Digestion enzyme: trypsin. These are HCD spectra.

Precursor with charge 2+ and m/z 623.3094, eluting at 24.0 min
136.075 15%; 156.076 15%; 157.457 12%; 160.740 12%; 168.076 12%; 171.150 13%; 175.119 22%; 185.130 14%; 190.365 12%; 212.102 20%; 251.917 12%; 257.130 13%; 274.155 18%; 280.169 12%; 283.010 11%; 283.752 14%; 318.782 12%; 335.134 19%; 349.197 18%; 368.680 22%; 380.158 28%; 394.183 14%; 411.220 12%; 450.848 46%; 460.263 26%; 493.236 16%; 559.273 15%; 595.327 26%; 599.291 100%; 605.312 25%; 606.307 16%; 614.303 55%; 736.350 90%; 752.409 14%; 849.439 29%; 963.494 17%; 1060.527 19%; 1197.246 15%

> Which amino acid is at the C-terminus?
Arginine (R)

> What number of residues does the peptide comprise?
11 residues in total.

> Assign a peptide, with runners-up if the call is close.
QGPNLHGFYGR
Est. probability: 0.99

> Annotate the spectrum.
175.12,y1
599.29,y5
736.35,y6
368.68,y6(2+)
849.44,y7
1060.53,y9
559.27,y10(2+)
168.08,b2-H2O
380.16,b4-NH3
493.24,b5-NH3
614.30,precursor-H2O(2+)
212.10,internal-PN
136.08,Imm-Y

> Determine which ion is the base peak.
Ion: y5. m/z: 599.291. Corresponds to the last 5 residues (GFYGR), charge 1+.

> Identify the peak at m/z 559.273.
mz=559.273; ion=y10(2+); description=the last 10 residues (GPNLHGFYGR), charge 2+

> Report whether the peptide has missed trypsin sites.
No missed sites.